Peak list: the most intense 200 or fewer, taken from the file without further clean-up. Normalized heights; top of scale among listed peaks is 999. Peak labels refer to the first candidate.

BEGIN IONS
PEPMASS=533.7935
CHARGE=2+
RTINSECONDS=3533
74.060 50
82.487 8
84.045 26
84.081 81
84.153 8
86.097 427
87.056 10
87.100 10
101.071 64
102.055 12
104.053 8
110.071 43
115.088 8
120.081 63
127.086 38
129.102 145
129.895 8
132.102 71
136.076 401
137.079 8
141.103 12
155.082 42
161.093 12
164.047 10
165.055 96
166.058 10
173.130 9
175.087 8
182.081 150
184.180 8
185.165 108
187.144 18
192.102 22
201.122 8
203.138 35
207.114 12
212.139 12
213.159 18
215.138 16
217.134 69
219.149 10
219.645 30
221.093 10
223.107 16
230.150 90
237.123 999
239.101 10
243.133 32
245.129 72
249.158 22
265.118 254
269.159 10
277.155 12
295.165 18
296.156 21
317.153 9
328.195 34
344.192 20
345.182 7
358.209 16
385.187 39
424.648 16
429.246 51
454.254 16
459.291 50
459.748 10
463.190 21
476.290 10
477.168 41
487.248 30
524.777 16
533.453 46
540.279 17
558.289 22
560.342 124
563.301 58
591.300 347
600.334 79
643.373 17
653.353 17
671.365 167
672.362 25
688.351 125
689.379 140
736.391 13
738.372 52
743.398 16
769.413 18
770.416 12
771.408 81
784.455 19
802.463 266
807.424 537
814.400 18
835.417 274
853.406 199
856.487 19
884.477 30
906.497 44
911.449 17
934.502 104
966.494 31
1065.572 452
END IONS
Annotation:
- 132.102: y1 +L
- 203.138: y2 +A
- 459.291: y5 +KGA
- 230.150: y5++
- 560.342: y6 +T
- 689.379: y7 +E
- 802.463: y8 +L
- 265.118: b2 +TY
- 736.391: b6
- 671.365: y7-H2O
- 784.455: y8-H2O
- 74.060: a1
- 237.123: a2
- 524.777: p-H2O++
- 215.138: internal LE-CO
- 243.133: internal LE
- 249.158: internal YL-CO
- 277.155: internal YL
- 328.195: internal KGAA
- 358.209: internal TKGA
- 84.045: imm. E-H2O
- 84.081: imm. K-NH3
- 86.097: imm. L/I
- 102.055: imm. E
- 136.076: imm. Y
- 87.100: imm. L/I isotope
- 137.079: imm. Y isotope
Sequences that fit:
* TYLETKGAAL: very high
PTMs: none; Formula: C48H79N11O16; Precursor mass error: +1.7 ppm; Share of listed intensity explained: 45%; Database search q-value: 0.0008; Residues the ladder does not order: T1-Y2, G7-A8

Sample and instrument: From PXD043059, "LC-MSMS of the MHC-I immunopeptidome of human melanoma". Origin (species): Homo sapiens. Enzyme field: none; sample not digested. Acquired on orbitrap.